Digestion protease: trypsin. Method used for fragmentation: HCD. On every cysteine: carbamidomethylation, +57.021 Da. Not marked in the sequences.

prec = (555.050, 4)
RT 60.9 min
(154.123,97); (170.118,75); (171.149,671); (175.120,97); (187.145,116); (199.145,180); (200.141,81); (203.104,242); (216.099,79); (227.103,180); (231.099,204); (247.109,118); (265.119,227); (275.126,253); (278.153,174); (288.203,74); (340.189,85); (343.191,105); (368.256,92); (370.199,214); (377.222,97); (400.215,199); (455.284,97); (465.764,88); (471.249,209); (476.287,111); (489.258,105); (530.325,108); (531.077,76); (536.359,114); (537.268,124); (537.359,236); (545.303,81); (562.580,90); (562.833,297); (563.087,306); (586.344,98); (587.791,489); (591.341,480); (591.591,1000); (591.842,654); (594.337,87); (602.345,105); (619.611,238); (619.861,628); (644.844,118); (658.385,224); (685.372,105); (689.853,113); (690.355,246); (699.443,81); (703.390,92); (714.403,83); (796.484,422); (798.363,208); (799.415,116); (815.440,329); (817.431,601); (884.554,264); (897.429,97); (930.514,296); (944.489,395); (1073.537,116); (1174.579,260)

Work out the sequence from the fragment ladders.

Precursor: m/z 555.050; charge: 4+; neutral mass: 2216.171 Da.

Beginning at water plus a proton (19.018), read the y ions from the C-terminus:
y2 278.153: +259.135 = a gap consistent with K + M
y3 377.222: +99.069 = V
y4 476.287: +99.065 = V
y6 714.403: +238.116 = a gap consistent with H + T
y7 815.440: +101.037 = T
y8 944.489: +129.049 = E
y9 1073.537: +129.048 = E
y10 1174.579: +101.042 = T
From the end of the y ladder to the whole peptide (MH+): 1042.60 = a gap, not read here

Take a proton (1.007) as the start and read the b series from the N-terminus:
b2 275.126: +274.119 = a mass that would fit H + H
b4 489.258: +214.132 = a gap consistent with L/I + T
b5 602.345: +113.087 = L/I
b6 703.390: +101.045 = T
b7 817.431: +114.041 = N
b8 930.514: +113.083 = L/I

The complement of y 1174.579 lies 113.09 from b 930.514: L/I

That gives [274.119][214.132]LTNLLTEET[238.116]VV[259.135]; these steps do not settle the rest. Mass does not tell L from I, so L stands for either.

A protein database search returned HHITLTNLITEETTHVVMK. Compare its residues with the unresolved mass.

The gap of 274.119 is HH, calculated 274.118.
The gap of 214.132 is IT, calculated 214.132.
The gap of 238.116 is TH, calculated 238.107.
The gap of 259.135 is MK, calculated 259.135.
The whole peptide comes to 2216.162 Da, against 2216.171 measured.

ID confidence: 99%
Labelled peaks: b7 at 817.431 | y10^2+ at 587.791 | y8 at 944.489 | y7 at 815.440 | b8 at 930.514 | y10 at 1174.579 | b2 at 275.126 | b3-H2O at 370.199 | b4-H2O at 471.249 | b7-H2O^2+ at 400.215 | y2 at 278.153 | y9^2+ at 537.268 | b7-H2O at 799.415 | y9 at 1073.537 | y4 at 476.287 | b6-H2O^2+ at 343.191 | b6-H2O at 685.372 | b4 at 489.258 | b5 at 602.345 | y3 at 377.222 | b6 at 703.390 | b8^2+ at 465.764 | y6 at 714.403